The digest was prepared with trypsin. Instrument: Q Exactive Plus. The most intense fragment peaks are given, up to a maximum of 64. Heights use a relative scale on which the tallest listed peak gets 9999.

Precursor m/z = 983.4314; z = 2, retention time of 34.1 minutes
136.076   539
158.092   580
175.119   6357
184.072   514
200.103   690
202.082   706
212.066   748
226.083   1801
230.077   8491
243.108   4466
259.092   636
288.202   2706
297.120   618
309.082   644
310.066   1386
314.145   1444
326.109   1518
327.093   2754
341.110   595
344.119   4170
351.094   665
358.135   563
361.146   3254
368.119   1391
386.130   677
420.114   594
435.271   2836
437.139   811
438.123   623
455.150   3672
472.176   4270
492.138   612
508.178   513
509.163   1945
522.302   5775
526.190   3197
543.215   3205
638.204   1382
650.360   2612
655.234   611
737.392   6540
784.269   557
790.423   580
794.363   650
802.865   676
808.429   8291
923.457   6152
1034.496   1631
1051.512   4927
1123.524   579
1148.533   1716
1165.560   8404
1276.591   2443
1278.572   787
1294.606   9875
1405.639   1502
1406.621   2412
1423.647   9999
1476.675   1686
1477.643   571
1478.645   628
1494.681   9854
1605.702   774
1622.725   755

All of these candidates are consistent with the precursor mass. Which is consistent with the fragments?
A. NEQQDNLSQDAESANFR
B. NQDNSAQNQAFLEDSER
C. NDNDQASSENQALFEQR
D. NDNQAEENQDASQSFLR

D
Count the b and y ions that match: 1 for A, 5 for B, 4 for C and 18 for D.

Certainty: 0.99
What each peak is:
  1423.647 y_12
  1294.606 y_11
  1494.681 y_13
  230.077 b_2
  1165.560 y_10
  808.429 y_7
  737.392 y_6
  175.119 y_1
  923.457 y_8
  522.302 y_4
  1051.512 y_9
  243.108 internal NQ
  472.176 b_4
  344.119 b_3
  455.150 b_4-NH3
  543.215 b_5
  526.190 b_5-NH3
  435.271 y_3
  327.093 b_3-NH3
  288.202 y_2
  650.360 y_5
  1276.591 y_11-H2O
  1406.621 y_12-NH3
  1148.533 y_10-NH3
  1476.675 y_13-H2O
  1034.496 y_9-NH3
  326.109 b_3-H2O
  1405.639 y_12-H2O
  314.145 internal NQA
  1605.702 y_14-NH3
  1622.725 y_14
  212.066 b_2-H2O
  202.082 a_2
  200.103 internal QA
  802.865 y_14-H2O++
  259.092 internal EE
  1478.645 y_13-NH3 iso1
  655.234 b_6-NH3
  158.092 y_1-NH3
  790.423 y_7-H2O
  1477.643 y_13-NH3
  358.135 internal DNQ
  784.269 b_7-NH3